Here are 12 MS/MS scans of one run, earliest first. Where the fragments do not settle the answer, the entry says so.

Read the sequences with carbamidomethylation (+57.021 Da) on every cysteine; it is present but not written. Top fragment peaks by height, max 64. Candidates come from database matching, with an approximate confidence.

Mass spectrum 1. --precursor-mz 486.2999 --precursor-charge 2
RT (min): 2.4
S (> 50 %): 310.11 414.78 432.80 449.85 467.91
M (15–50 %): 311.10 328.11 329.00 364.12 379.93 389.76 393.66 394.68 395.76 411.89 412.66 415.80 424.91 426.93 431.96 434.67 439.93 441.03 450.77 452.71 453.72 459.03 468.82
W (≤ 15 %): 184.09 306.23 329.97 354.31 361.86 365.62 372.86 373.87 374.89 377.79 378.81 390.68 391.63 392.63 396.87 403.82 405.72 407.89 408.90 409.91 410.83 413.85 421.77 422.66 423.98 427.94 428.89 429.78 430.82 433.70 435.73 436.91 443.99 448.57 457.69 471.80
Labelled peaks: no ion series assigned
Sequence: not identified

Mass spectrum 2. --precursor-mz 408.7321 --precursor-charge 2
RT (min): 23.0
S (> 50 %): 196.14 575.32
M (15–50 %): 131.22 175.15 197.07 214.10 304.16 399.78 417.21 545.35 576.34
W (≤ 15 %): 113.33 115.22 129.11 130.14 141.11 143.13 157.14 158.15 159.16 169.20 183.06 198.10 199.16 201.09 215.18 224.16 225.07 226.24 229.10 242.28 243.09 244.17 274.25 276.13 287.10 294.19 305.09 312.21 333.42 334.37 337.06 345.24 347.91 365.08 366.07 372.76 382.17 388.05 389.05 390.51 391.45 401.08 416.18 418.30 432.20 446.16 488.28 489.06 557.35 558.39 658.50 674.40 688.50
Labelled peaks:
y1-H2O 157.14
y1-NH3 158.15
y1 175.15
a2 214.10
b2-H2O 224.16
b2 242.28
y2-NH3 287.10
y2 304.16
b3-NH3 312.21
b4-H2O 382.17
precursor-H2O 2+ 399.78
y3 417.21
y3 isotope 418.30
y4 488.28
y5-H2O 557.35
y5 575.32
y5 isotope 576.34
Sequence: QISALER
Confidence: 98%

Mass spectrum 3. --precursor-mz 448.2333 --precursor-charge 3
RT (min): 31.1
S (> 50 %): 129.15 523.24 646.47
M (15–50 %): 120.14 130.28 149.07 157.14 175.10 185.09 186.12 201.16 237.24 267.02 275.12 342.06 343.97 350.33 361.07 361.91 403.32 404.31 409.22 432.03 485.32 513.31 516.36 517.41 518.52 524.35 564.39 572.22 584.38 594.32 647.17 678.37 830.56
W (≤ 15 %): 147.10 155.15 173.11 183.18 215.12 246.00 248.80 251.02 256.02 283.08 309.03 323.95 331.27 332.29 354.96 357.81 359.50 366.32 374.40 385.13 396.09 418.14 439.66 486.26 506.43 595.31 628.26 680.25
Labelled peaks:
y1-H2O 157.14
y1 175.10
b2 237.24
y3 409.22
y4 523.24
y4 isotope 524.35
b5 564.39
y5 594.32
y5 isotope 595.31
b6 678.37
Sequence: HVLVDNAANYAR
Confidence: 98%

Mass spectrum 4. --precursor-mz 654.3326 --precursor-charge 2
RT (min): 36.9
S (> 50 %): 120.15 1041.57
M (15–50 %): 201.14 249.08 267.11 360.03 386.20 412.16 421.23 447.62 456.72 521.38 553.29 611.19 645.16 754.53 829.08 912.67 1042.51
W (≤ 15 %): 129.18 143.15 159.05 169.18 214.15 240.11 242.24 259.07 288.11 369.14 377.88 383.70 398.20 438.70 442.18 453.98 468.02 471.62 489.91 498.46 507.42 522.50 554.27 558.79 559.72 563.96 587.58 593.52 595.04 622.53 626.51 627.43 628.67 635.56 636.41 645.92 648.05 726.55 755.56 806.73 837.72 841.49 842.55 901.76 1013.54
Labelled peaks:
y2-H2O 249.08
y2 267.11
b3-NH3 369.14
b3 386.20
b11 2+ or y11-H2O 2+ 595.04
y7 or a7 726.55
b7 754.53
b7 isotope 755.56
b8 841.49
b8 isotope 842.55
b9 912.67
b10 1041.57
b10 isotope 1042.51
Sequence: TQRPVTASAEFT
Confidence: 75%
Close rivals: anything else, probability 25%

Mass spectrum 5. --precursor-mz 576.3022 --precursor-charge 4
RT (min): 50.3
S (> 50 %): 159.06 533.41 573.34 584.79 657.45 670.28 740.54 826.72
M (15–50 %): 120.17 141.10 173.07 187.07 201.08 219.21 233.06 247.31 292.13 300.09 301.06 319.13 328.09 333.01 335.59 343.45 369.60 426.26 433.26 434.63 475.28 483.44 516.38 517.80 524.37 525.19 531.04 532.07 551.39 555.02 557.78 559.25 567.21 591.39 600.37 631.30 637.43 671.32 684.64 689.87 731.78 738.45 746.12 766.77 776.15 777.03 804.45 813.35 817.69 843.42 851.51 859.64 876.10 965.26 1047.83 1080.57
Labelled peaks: no ion series assigned
Sequence: no peptide assigned

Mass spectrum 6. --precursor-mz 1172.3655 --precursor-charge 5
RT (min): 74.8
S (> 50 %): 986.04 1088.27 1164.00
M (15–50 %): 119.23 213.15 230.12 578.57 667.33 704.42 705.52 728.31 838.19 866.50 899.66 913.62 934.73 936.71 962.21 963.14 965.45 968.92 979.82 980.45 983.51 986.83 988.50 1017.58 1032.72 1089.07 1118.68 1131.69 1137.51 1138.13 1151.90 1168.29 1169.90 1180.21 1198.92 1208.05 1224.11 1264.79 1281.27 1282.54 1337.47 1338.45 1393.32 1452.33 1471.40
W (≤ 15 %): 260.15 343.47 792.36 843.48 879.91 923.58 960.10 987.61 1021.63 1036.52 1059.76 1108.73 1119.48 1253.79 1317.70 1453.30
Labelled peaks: no ion series assigned
Sequence: not identified

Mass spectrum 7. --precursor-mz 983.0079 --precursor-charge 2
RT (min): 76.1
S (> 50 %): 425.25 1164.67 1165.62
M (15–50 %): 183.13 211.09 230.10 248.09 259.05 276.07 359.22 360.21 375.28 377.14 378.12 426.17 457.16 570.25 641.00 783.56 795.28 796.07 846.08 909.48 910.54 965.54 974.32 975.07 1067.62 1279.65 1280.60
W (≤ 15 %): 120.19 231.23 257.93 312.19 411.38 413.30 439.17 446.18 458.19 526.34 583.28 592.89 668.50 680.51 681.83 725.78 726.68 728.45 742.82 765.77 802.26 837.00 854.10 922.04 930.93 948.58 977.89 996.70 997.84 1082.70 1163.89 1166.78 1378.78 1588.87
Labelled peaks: no ion series assigned
Sequence: none found

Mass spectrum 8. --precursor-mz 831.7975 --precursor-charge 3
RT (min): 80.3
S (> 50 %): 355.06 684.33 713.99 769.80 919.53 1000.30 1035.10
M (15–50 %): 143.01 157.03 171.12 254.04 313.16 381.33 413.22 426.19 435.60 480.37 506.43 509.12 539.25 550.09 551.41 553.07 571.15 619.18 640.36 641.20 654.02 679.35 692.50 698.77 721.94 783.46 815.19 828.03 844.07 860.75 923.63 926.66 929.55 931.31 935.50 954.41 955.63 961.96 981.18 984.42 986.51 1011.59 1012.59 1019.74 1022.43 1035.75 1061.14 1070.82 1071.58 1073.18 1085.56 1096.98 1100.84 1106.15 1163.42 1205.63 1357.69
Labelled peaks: no ion series assigned
Sequence: unidentified

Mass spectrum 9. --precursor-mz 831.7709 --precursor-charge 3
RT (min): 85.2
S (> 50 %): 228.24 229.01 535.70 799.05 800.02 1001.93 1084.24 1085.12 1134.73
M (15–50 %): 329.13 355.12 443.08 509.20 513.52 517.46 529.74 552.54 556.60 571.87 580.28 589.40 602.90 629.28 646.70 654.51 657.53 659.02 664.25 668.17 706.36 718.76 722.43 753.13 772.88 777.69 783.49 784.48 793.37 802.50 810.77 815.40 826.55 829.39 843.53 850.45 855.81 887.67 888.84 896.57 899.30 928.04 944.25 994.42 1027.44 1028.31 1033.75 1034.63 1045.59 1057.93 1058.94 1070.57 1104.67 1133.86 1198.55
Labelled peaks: no ion series assigned
Sequence: no reliable match

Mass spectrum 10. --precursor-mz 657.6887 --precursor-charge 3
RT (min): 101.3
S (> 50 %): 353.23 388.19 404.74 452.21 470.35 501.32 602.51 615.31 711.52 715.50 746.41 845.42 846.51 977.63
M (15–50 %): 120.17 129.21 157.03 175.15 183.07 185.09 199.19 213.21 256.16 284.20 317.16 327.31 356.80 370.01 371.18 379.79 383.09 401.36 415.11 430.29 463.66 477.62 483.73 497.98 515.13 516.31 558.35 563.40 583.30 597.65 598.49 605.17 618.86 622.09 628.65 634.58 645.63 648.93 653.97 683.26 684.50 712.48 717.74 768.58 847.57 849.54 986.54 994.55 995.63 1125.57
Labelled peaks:
y1 175.15
y3 317.16
b5 501.32
b6 602.51
y12 2+ 628.65
y8 845.42
Sequence: SVADQTNLLALNATIEAAR
Confidence: 40%
Close rivals: anything else, probability 60%

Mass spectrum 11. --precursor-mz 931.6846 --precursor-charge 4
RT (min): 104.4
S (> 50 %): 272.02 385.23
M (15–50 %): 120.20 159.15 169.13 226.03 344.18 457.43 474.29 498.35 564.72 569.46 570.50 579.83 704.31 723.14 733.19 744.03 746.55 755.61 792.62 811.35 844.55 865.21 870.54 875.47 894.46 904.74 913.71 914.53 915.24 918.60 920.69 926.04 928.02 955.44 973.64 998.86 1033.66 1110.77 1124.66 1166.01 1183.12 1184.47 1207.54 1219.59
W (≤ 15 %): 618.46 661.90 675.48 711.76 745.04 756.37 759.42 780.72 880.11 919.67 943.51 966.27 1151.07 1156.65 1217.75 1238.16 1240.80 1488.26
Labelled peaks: no ion series assigned
Sequence: not identified

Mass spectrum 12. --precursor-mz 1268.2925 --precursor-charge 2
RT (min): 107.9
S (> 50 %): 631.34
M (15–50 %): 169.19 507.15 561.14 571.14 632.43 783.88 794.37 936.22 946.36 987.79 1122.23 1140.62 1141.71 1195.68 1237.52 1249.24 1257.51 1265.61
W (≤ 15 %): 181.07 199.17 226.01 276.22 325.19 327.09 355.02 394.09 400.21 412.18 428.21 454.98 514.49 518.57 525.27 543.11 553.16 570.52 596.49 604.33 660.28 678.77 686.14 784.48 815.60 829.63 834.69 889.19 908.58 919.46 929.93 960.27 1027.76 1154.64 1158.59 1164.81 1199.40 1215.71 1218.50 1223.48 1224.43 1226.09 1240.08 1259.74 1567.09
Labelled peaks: no ion series assigned
Sequence: no peptide assigned

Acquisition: Taxon: Methylorubrum extorquens PA1. The study examines how rare-earth elements such as La3+ regulate methanol dehydrogenases and other proteins in the phyllosphere bacterium Methylobacterium extorquens PA1. Proteomes of bacteria recovered from Arabidopsis thaliana leaves (in planta) were compared with those of bacteria grown on plates, and La3+-regulated proteins were identified in defined media. enzyme=trypsin. How were the spectra acquired? On Orbitrap Fusion, using HCD. Expect fragment mass errors of up to 0.5 m/z.